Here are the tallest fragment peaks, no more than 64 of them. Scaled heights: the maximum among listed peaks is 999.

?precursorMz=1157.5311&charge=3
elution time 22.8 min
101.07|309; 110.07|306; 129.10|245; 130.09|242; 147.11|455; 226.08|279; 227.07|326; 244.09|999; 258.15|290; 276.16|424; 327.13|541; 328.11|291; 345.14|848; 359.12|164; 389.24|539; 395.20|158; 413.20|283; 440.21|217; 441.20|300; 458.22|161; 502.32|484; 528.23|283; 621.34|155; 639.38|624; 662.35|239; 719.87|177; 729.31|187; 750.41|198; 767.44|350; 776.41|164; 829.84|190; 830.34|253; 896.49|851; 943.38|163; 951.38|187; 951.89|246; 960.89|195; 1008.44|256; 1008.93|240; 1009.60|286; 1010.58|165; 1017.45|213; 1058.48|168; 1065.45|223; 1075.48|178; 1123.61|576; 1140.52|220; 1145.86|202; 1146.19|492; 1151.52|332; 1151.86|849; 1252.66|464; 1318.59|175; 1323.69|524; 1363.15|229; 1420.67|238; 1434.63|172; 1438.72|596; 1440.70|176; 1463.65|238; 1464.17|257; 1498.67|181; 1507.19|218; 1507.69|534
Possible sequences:
  QDTLSSDATRNENEDENLDAENIEQHLLEK	0.99
Modifications: none
Elemental formula: C140H224N42O61
Calculated monoisotopic mass: 3469.5717 Da
Mass error: -0.1 ppm
Bonds covered: 16 of 29
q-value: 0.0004
Source protein: DNA replication licensing factor MCM7 (MCM7, P38132)
Taxon: Saccharomyces cerevisiae
Measured neutral mass: 3469.571 Da
Order not fixed by the main ion series: Q1-D2, S5-E12, N13-N17, N22-I23
Explained peaks: 101.07 = a1, 110.07 = immonium H, 129.10 = y1-H2O, 130.09 = y1-NH3, 147.11 = y1, 226.08 = b2-H2O, 227.07 = b2-NH3, 244.09 = b2, 258.15 = y2-H2O, 276.16 = y2, 327.13 = b3-H2O, 328.11 = b3-NH3, 345.14 = b3, 359.12 = internal NED, 389.24 = y3, 440.21 = b4-H2O, 441.20 = b4-NH3, 458.22 = b4, 502.32 = y4, 528.23 = b5-NH3, 639.38 = y5, 662.35 = y11^2+, 719.87 = y12^2+, 729.31 = b7-H2O, 767.44 = y6, 776.41 = y13^2+, 829.84 = b15-H2O^2+, 830.34 = b15-NH3^2+, 896.49 = y7, 951.38 = b17-H2O^2+, 951.89 = b17-NH3^2+, 1008.44 = b18-NH3^2+, 1058.48 = b10-NH3, 1065.45 = b19-H2O^2+, 1123.61 = y9, 1151.52 = parent-H2O^3+, 1151.86 = parent-NH3^3+, 1252.66 = y10, 1318.59 = b12, 1323.69 = y11, 1438.72 = y12, 1498.67 = y26-NH3^2+, 1507.19 = y26^2+, 1507.69 = y26^2+ iso1

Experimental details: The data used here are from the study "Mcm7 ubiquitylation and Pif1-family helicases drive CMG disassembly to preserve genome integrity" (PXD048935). The sample analysed here came from Saccharomyces cerevisiae. Conditions of this sample: strain: W303 background; material: cell extract immunoprecipitate; time: mid S-phase; extract: IgG immunoprecipitation, gel lane cut into 40 slices. The sample was digested using trypsin. Measurements were performed with Orbitrap Exploris 480 as the instrument.